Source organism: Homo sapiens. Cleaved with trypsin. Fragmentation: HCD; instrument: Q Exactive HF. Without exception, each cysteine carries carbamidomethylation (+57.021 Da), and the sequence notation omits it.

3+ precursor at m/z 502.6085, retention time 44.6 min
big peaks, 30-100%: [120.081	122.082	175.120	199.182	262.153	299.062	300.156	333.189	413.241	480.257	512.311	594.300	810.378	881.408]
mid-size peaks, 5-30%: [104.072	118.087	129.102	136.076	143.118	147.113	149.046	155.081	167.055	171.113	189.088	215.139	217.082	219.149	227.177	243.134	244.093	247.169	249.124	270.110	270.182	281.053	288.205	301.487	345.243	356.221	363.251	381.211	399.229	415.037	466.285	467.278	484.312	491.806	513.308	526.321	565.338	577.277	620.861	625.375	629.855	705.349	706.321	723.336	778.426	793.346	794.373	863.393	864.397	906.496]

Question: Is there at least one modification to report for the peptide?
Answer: No modifications to list.

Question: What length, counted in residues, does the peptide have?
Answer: 14 residues.

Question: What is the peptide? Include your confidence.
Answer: VGLELIASENFASR
Estimated probability: 0.99

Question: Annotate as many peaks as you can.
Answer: 175.120 (y(1)), 262.153 (y(2)), 333.189 (y(3)), 480.257 (y(4)), 594.300 (y(5)), 723.336 (y(6)), 810.378 (y(7)), 881.408 (y(8)), 270.182 (b(3)), 399.229 (b(4)), 512.311 (b(5)), 577.277 (y(5)-NH3), 706.321 (y(6)-NH3), 793.346 (y(7)-NH3), 863.393 (y(8)-H2O), 864.397 (y(8)-NH3), 381.211 (b(4)-H2O), 129.102 (a(2)), 484.312 (a(5)), 143.118 (GL-CO internal), 171.113 (GL internal), 189.088 (SE-CO internal), 199.182 (LI-CO internal), 215.139 (LE-CO internal), 217.082 (SE internal), 227.177 (LI internal), 243.134 (LE internal), 244.093 (EN internal), 300.156 (GLE internal), 356.221 (LEL internal), 413.241 (GLEL internal), 120.081 (Imm-F)

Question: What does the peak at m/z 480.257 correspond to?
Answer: It is y(4) at m/z 480.257: the last 4 residues (FASR), charge 1+.

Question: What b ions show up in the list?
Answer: b3, b4 and b5.